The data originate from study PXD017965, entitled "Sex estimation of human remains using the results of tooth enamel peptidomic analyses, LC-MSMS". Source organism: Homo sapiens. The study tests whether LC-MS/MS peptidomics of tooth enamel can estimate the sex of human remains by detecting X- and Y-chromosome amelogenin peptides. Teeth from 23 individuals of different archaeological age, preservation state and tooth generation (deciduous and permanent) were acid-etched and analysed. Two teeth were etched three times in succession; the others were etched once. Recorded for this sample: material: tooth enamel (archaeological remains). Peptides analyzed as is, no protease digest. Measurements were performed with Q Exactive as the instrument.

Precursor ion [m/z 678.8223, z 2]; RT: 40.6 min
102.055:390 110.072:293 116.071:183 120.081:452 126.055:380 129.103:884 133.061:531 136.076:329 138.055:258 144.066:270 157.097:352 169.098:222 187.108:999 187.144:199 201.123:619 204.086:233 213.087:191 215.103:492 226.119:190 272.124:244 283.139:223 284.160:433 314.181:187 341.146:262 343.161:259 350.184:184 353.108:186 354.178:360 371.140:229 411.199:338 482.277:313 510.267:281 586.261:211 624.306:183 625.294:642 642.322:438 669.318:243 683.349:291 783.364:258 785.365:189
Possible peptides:
1. DVQDGSLPAGGAGVN 0.90
Molecular formula: C55H89N17O23 | Calculated monoisotopic mass: 1355.6317 Da | Mass error: -1.2 ppm | Intensity explained: 35% | Bond coverage: 4 of 14 | Protein match: Amelotin (AMTN, Q6UX39) | Location: 147-161 | Taxon: Homo sapiens | Measured neutral mass: 1355.630 Da | Order taken from the database: D1-V2, D4-L7, P8-V14
Peak labels: a2+ at 187.108 | y8-NH3+ at 625.294 | y1+ at 133.061 | b2+ at 215.103 | y8+ at 642.322 | internal-PAGGA at 354.178 | internal-PAGGAG at 411.199 | b3+ at 343.161 | y3-NH3+ at 272.124 | internal-PAGG at 283.139 | internal-PAG at 226.119